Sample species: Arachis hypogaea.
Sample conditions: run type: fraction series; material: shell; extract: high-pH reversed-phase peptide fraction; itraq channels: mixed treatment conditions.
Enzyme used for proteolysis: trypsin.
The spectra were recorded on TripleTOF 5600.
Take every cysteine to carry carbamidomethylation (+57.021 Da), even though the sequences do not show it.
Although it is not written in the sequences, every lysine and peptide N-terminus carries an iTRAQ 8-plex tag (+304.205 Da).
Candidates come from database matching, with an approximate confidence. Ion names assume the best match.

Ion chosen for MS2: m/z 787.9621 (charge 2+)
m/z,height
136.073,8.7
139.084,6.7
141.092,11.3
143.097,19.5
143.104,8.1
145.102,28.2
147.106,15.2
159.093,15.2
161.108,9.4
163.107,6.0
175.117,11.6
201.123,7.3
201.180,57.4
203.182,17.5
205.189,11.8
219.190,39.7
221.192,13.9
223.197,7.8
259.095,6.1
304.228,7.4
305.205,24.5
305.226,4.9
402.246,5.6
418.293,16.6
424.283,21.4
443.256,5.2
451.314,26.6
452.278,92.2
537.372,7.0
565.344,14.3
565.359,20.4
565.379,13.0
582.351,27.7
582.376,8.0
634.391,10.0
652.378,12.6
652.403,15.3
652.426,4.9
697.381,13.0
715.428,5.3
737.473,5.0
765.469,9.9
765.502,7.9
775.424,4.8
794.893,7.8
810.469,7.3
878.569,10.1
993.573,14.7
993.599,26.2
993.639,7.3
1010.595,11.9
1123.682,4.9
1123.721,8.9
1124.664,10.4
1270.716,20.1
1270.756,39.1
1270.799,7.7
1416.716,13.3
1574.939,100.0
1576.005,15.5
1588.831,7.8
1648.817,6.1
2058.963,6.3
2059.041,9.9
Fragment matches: y_1 +K = 451.314, y_2 +M = 582.351, y_3 +D = 697.381, y_4 +L = 810.469, y_6 +SL = 1010.595, y_7 +I = 1123.682, b_1 +F = 452.278, b_2 +I = 565.359, b_3 +S = 652.403, b_4 +L = 765.469, b_5 +L = 878.569, b_6 +D = 993.599, y_6-NH3 = 993.573, b_3-H2O = 634.391, a_1 = 424.283, a_2 = 537.372, precursor = 1574.939
Ranking:
1. FISLLDMK - 0.99
PTMs: only the fixed ones | Calculated monoisotopic mass: 1573.9363 Da | Mass error: -16.9 ppm | Explained intensity: 41% | Backbone bonds with an ion: 7 of 7 | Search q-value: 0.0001 | Order not shown by the fragments: none